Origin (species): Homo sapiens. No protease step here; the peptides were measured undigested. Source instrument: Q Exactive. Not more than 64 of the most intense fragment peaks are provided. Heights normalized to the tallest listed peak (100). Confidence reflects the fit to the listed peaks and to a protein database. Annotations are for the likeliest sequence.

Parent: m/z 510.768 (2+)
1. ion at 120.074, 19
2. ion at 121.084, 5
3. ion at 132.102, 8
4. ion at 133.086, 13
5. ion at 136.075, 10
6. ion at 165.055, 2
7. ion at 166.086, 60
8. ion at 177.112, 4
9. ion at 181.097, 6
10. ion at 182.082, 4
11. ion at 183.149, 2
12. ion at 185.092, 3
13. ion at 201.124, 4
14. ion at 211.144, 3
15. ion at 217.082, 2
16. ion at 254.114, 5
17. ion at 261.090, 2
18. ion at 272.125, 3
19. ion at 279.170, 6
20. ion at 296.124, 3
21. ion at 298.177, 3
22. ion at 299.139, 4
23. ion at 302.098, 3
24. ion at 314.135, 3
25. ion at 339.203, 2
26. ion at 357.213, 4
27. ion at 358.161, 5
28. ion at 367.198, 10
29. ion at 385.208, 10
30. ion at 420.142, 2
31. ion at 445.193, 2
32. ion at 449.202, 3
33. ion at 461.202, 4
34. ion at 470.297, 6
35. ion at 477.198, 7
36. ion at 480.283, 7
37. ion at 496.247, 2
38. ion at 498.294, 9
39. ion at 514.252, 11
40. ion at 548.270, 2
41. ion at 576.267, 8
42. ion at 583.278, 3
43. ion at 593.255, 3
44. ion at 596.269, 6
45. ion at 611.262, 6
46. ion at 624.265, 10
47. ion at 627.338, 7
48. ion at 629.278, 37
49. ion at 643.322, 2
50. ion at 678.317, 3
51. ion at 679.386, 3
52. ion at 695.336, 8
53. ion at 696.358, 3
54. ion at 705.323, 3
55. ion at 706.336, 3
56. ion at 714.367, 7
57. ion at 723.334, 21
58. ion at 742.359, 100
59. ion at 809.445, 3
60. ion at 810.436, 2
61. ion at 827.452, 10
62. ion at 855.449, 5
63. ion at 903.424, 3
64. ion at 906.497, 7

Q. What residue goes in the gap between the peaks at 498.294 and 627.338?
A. Gap: 129.044 | Match: glutamate (E) | Residue mass: 129.043

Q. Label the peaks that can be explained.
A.
* 166.086 = y1
* 279.170 = y2
* 211.144 = b2
* 298.177 = b3
* 385.208 = b4
* 498.294 = b5
* 627.338 = b6
* 742.359 = b7
* 855.449 = b8
* 367.198 = b4-H2O
* 480.283 = b5-H2O
* 183.149 = a2
* 357.213 = a4
* 470.297 = a5
* 714.367 = a7
* 827.452 = a8
* 185.092 = int PS
* 201.124 = int SI
* 254.114 = int PSS-H2O
* 272.125 = int PSS
* 358.161 = int IED
* 445.193 = int SIED
* 514.252 = int PSSIE
* 629.278 = int PSSIED

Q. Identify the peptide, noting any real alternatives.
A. IPSSIEDIF, near certain

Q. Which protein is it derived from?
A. NEDD8-activating enzyme E1 regulatory subunit (NAE1, Q13564), residues 281 to 289.

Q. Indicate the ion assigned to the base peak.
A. m/z 742.359, ion b7, the first 7 residues (IPSSIED), charge 1+.

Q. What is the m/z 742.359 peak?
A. m/z 742.359 is due to b7, that is, the first 7 residues (IPSSIED), charge 1+.

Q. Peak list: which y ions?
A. y1 and y2.